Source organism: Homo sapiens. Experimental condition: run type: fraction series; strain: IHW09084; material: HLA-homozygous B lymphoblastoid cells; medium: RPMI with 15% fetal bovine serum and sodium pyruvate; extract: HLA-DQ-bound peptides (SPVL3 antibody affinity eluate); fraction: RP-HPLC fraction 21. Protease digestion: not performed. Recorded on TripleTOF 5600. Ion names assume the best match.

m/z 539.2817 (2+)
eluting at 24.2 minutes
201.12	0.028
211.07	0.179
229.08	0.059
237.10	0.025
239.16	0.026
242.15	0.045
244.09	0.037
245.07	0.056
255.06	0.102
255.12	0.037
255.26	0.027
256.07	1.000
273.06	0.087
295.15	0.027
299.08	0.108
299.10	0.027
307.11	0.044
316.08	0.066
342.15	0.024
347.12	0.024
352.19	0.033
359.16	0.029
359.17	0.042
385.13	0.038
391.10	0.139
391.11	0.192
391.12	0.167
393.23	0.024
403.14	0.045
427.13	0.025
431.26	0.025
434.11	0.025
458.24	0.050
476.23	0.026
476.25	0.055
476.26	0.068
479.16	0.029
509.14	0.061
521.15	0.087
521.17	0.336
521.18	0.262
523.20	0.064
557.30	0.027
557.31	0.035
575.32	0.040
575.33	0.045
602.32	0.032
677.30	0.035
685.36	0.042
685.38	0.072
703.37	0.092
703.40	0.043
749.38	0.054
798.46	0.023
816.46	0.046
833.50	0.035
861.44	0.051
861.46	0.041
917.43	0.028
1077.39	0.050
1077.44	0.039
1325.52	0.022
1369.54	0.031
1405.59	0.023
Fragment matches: {"602.32": "y5", "476.25": "b4", "575.32": "b5", "703.37": "b6", "816.46": "b7", "244.09": "y2-H2O", "245.07": "y2-NH3", "359.17": "b3-H2O", "458.24": "b4-H2O", "557.31": "b5-H2O", "685.36": "b6-H2O", "798.46": "b7-H2O"}
Peptide call: QTFVVQLQD
ID confidence: high
Formula: C48H76N12O16
Theoretical neutral mass: 1076.5502 Da
Mass error: -1.3 ppm
Explained intensity: 12%
Backbone bonds with an ion: 4 of 8
Neutral mass: 1076.549 Da
Residues the ladder does not order: Q1-V4, Q8-D9